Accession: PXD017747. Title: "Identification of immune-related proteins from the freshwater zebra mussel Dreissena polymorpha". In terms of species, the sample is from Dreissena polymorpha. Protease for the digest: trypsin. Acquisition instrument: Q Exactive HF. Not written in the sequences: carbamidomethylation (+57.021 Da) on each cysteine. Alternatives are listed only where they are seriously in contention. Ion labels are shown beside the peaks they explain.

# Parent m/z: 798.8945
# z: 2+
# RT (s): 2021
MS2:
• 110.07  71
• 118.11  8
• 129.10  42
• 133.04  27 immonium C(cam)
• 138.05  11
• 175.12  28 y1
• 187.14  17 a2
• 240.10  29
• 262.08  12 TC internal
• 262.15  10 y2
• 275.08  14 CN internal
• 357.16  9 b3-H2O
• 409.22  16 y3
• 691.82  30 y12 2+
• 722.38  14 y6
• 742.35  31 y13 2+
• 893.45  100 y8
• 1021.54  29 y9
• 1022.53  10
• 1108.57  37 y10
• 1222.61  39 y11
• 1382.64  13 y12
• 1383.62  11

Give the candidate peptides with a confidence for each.
ITCNSKGNALEFSR, very high, 99%

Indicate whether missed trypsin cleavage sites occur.
It contains 1, located after K6.

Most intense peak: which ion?
Identity of m/z 893.45: y8 - the last 8 residues (GNALEFSR), charge 1+.

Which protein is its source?
Reelin (DPMN_131701, A0A9D4FR46), residues 430 to 443.

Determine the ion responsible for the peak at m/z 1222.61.
The ion at m/z 1222.61 is y11, corresponding to the last 11 residues (NSKGNALEFSR), charge 1+.